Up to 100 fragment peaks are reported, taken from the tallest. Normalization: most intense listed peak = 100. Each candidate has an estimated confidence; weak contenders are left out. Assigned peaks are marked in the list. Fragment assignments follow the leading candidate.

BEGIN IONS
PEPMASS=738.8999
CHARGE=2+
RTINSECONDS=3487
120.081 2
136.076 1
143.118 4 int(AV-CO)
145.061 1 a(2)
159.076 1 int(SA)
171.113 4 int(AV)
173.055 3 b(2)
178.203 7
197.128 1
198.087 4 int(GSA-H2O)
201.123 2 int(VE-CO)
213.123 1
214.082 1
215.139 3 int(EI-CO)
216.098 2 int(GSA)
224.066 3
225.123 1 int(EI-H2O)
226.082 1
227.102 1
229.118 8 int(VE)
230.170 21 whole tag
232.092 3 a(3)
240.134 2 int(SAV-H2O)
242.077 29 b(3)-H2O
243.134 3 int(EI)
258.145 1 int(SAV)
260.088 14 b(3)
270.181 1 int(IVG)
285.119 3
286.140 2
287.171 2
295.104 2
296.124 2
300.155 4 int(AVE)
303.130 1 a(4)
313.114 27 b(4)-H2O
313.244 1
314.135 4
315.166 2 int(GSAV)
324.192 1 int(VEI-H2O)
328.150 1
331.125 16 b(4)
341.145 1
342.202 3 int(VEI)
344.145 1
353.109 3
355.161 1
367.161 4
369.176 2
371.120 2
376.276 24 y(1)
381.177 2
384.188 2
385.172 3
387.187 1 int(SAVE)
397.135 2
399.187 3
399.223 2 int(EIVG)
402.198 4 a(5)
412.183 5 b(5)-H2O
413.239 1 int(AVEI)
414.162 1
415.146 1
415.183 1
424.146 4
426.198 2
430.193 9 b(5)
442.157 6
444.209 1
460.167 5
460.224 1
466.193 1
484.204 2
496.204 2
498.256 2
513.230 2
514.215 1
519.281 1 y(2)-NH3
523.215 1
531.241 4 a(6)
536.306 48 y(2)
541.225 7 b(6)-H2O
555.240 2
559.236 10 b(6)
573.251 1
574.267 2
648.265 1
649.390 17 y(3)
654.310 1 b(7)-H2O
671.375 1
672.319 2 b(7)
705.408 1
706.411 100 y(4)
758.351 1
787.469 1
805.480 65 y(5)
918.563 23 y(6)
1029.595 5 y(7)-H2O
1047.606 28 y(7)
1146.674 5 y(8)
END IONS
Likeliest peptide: DGSAVEIVGLC[Carbamidomethyl]K[TMT6plex] (99%)
Elemental formula: C60[13C]4H110N15[15N]O21S; Error: -0.3 ppm; Intensity explained: 83%; Cleavages seen: 10 of 11; Protein: Glycogen debranching enzyme (Agl, F8VPN4); Observed mass: 1475.785 Da; Order not shown by the fragments: D1-G2

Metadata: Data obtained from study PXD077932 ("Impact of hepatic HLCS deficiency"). Sample species: Mus musculus. Sample details: run type: fraction series; material: liver; genotype: Hlcs floxed; time: 24 h fasted; tmt mix: eGFP-injected control and iCre-injected Hlcs liver knockout; fraction: 17. The protease used was trypsin. Instrument: Orbitrap Fusion Lumos (fragmentation by HCD).